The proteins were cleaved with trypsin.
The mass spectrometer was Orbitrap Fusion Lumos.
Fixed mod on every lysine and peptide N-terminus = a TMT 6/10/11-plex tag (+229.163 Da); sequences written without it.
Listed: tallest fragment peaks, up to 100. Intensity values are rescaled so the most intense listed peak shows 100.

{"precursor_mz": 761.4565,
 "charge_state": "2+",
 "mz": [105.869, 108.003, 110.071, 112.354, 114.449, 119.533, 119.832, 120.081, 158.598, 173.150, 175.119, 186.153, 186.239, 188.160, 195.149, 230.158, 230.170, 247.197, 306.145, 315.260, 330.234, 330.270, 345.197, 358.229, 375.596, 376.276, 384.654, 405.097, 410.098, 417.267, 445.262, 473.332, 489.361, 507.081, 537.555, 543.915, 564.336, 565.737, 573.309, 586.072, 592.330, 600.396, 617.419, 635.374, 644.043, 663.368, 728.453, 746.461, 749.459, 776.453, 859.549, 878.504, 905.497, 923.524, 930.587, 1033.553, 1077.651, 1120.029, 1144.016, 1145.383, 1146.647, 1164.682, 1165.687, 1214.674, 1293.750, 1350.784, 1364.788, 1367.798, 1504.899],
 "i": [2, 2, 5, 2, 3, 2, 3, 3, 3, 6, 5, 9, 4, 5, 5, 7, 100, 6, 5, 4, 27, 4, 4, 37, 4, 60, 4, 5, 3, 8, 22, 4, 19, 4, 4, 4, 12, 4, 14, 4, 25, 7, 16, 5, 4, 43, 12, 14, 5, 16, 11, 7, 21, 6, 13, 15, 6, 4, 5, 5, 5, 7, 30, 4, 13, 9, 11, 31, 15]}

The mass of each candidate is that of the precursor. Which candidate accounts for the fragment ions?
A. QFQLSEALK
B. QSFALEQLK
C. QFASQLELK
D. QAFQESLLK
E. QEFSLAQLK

Option B, QSFALEQLK. Ion matches (b and y): 6 for A, 16 for B, 8 for C, 6 for D and 8 for E.

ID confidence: 0.99
Fragment matches:
- y1+, 376.276
- y2+, 489.361
- y3+, 617.419
- y4+, 746.461
- y5+, 859.549
- y6+, 930.587
- y7+, 1077.651
- y8+, 1164.682
- b1+, 358.229
- b2+, 445.262
- b3+, 592.330
- b4+, 663.368
- b5+, 776.453
- b6+, 905.497
- b7+, 1033.553
- b8+, 1146.647
- y3-NH3+, 600.396
- y4-H2O+, 728.453
- a1+, 330.234
- a2+, 417.267
- a3+, 564.336
- a4+, 635.374
- internal SFA, 306.145
- Imm-F, 120.081
- whole tag, 230.170